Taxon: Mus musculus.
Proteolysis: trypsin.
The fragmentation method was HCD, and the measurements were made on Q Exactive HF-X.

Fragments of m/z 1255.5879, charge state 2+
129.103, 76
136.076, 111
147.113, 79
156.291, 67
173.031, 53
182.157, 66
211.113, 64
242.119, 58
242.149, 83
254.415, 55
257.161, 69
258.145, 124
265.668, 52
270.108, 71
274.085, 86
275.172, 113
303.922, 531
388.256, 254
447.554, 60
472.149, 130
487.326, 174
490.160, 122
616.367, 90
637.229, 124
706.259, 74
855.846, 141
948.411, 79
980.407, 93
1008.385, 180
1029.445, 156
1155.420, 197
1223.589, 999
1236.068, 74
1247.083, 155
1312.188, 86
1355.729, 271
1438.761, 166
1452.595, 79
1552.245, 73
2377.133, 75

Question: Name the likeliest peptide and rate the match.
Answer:
1) [+42.0106]-AC[+57.0215]SEFSFHM[+15.9949]PSLEELAEVLQK [0.99]

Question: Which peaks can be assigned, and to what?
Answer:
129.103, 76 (y1-H2O)
136.076, 111 (?)
147.113, 79 (y1)
156.291, 67 (?)
173.031, 53 (?)
182.157, 66 (?)
211.113, 64 (?)
242.119, 58 (?)
242.149, 83 (int LQ)
254.415, 55 (?)
257.161, 69 (y2-H2O)
258.145, 124 (y2-NH3)
265.668, 52 (?)
270.108, 71 (?)
274.085, 86 (b2)
275.172, 113 (y2)
303.922, 531 (?)
388.256, 254 (y3)
447.554, 60 (?)
472.149, 130 (b4-H2O)
487.326, 174 (y4)
490.160, 122 (b4)
616.367, 90 (y5)
637.229, 124 (b5)
706.259, 74 (b6-H2O)
855.846, 141 (b14++)
948.411, 79 (?)
980.407, 93 (?)
1008.385, 180 (b8)
1029.445, 156 (?)
1155.420, 197 (b9)
1223.589, 999 (parent-CH4SO++)
1236.068, 74 (?)
1247.083, 155 (parent-NH3++)
1312.188, 86 (?)
1355.729, 271 (y12)
1438.761, 166 (?)
1452.595, 79 (b12)
1552.245, 73 (?)
2377.133, 75 (?)